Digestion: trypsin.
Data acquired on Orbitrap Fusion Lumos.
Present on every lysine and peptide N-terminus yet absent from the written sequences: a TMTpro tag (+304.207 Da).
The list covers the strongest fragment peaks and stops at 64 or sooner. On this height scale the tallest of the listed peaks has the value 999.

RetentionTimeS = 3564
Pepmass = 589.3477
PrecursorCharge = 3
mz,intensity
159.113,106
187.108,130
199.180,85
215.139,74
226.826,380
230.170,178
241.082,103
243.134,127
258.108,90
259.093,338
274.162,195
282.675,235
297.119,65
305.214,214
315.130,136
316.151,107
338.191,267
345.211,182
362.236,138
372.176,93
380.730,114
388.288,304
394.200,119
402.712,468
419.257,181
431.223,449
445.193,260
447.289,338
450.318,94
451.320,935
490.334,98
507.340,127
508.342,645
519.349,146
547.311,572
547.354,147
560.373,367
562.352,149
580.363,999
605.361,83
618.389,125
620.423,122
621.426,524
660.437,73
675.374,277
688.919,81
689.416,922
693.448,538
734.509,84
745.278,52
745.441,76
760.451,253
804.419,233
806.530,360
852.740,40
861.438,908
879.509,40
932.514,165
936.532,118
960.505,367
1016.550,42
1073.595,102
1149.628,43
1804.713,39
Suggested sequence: GGQQEGVLLEK, 0.99
Formula: C65[13C]14H134N16[15N]4O24
Calculated monoisotopic mass: 1765.0231 Da
Explained intensity: 41%
Neutral mass: 1765.021 Da
Fragment matches:
297.12  int. QEG-H2O
305.21  cleaved tag
315.13  int. QEG
362.24  b1+
419.26  b2+
451.32  y1+
547.31  b3+
562.35  y2-H2O+
580.36  y2+
675.37  b4+
693.45  y3+
804.42  b5+
806.53  y4+
861.44  b6+
932.51  a7+
960.51  b7+
1073.60  b8+